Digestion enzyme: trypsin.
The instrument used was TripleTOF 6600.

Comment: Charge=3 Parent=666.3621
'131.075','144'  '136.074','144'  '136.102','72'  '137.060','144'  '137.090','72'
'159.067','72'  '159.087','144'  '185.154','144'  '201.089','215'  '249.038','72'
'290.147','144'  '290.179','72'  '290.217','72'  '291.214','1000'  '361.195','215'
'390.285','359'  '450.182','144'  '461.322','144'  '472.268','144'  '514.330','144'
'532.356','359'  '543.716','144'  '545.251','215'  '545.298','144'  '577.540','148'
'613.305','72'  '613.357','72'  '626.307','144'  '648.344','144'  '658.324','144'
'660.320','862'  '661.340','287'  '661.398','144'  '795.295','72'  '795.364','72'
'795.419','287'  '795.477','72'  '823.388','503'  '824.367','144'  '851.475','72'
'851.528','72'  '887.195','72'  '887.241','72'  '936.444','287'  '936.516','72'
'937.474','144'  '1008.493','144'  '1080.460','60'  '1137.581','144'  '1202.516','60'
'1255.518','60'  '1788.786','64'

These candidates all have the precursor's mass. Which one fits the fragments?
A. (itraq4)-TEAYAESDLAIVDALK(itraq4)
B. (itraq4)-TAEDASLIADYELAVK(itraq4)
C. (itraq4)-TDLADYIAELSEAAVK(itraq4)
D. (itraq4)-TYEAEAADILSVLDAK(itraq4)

C, i.e. (itraq4)-TDLADYIAELSEAAVK(itraq4). b and y ions matched: 1 for A, 3 for B, 10 for C and 1 for D.

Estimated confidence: 99%
Annotated peaks: Imm-Y = 136.07 | AE internal = 201.09 | y1 = 291.21 | b2 = 361.20 | y2 = 390.29 | y3 = 461.32 | y4 = 532.36 | b4 = 545.30 | b5 = 660.32 | y5 = 661.40 | b6 = 823.39 | b7 = 936.44